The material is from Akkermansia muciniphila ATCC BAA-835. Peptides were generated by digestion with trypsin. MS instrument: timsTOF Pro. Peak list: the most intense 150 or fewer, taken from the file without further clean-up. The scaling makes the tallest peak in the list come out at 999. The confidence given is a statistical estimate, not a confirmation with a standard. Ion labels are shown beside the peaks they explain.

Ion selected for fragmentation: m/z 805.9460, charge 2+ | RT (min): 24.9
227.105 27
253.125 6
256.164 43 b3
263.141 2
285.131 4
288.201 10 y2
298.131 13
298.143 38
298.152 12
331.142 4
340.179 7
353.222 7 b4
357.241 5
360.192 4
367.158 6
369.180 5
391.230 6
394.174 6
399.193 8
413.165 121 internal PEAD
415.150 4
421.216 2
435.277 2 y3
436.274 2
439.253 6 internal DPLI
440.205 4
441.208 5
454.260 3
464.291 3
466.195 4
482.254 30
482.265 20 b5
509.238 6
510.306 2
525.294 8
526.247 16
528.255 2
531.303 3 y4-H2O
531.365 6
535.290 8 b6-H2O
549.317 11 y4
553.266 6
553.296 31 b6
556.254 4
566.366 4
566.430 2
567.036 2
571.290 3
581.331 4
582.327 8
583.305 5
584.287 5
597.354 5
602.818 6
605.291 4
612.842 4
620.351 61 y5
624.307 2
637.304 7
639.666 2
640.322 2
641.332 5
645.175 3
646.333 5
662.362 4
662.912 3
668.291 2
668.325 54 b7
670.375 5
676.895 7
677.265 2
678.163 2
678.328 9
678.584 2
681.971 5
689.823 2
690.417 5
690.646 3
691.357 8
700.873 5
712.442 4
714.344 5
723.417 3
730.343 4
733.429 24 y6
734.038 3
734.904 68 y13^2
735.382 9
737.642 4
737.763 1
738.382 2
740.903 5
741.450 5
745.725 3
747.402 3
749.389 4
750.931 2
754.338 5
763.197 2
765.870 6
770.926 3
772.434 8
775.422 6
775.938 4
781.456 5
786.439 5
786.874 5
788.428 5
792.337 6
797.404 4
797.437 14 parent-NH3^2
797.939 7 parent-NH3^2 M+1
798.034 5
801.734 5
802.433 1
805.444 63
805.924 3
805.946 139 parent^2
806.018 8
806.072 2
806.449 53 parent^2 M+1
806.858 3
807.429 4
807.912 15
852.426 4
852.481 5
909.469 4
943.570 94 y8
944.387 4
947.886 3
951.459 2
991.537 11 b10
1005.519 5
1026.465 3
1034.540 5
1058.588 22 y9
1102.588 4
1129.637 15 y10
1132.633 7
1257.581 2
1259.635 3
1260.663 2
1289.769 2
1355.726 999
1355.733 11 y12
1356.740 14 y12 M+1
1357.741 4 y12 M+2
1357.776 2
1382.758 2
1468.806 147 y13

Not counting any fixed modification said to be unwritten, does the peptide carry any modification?
None to report.

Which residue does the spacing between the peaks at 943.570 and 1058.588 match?
A residue mass of 115.027, that of aspartate (D), matches the observed gap of 115.018.

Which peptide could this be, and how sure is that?
AALPEADPLIANFIR (99%)

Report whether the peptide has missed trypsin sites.
No missed cleavages.